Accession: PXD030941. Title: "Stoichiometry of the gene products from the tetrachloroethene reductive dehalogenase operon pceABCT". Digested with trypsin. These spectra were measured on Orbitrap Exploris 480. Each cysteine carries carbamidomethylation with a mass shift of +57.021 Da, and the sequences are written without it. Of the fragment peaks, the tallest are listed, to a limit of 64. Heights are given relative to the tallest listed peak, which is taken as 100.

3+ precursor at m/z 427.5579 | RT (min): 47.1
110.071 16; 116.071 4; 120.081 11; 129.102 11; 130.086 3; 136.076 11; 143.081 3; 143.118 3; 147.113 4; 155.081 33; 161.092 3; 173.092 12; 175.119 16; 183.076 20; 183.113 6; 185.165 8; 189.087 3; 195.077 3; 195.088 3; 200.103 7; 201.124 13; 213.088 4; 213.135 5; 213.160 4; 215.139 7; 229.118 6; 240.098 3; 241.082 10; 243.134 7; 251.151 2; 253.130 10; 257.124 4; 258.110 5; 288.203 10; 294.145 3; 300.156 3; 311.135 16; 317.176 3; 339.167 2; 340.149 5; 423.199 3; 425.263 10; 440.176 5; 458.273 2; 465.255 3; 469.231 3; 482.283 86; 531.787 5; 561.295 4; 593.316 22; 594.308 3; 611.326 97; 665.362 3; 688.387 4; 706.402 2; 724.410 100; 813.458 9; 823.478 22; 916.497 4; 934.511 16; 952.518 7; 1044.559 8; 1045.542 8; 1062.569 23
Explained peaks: 110.071 imm H; 173.092 a2; 175.119 y1; 183.076 b2-18; 185.165 int VL-28; 195.088 int GH; 200.103 int AQ; 201.124 int EV-28; 213.135 y3^2; 213.160 int VL; 215.139 int LE-28; 229.118 int EV; 240.098 int QE-18; 243.134 int LE; 251.151 int HL; 258.110 int QE; 288.203 y2; 300.156 int LEG; 311.135 b3-18; 425.263 y3; 440.176 b4-18; 465.255 y4-17; 482.283 y4; 531.787 y9-18^2; 593.316 y5-18; 611.326 y5; 706.402 y6-18; 724.410 y6; 823.478 y7; 934.511 y8-18; 952.518 y8; 1062.569 y9-18
Likeliest peptide: EAQEVLEGHLR (prob. 99%)
Formula: C54H89N17O19
Theoretical neutral mass: 1279.6521 Da
Intensity explained: 75%
Bonds covered: 8 of 10
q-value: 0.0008
Measured neutral mass: 1279.652 Da
Peptide ends: one end was not made by the enzyme
Stretches of unproven order: E1-Q3